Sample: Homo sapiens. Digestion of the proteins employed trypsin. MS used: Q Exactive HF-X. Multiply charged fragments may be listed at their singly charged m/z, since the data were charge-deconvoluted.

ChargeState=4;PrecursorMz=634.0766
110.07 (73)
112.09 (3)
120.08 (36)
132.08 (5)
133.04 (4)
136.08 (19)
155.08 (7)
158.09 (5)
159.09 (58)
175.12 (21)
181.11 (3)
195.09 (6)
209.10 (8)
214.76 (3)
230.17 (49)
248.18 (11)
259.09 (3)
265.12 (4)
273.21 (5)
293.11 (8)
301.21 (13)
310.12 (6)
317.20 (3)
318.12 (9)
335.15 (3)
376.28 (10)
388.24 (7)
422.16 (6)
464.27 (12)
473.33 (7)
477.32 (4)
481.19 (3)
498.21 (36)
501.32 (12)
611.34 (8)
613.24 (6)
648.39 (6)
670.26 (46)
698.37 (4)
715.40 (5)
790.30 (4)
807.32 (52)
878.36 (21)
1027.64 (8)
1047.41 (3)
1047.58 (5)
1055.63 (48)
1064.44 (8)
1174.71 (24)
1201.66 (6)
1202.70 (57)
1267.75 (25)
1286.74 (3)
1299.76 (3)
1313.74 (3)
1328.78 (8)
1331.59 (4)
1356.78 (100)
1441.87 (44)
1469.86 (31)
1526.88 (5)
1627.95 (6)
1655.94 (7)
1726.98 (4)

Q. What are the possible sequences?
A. (+229.16)-AYFSK(+229.16)FPGIWAHGDYC(+57.02)R, 0.99

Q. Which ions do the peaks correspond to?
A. 110.07 = Imm-H, 112.09 = Imm-R-17, 120.08 = Imm-F, 133.04 = Imm-C(cam), 136.08 = Imm-Y, 155.08 = int. PG, 158.09 = y1-17, 159.09 = Imm-W, 175.12 = y1, 181.11 = int. AH-28, 195.09 = int. HG, 209.10 = int. AH, 230.17 = intact tag, 273.21 = a1, 301.21 = b1, 310.12 = int. HGD, 318.12 = y2-17, 335.15 = y2, 464.27 = b2, 481.19 = y3-17, 498.21 = y3, 611.34 = b3, 613.24 = y4, 670.26 = y5, 698.37 = b4, 790.30 = y6-17, 807.32 = y6, 878.36 = y7, 1027.64 = a5, 1047.41 = y8-17, 1055.63 = b5, 1064.44 = y8, 1174.71 = a6, 1202.70 = b6, 1299.76 = b7, 1328.78 = a8, 1331.59 = y11, 1356.78 = b8, 1441.87 = a9, 1469.86 = b9, 1627.95 = a10, 1655.94 = b10, 1726.98 = b11

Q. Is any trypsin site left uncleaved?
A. Total missed: 1 (after K5).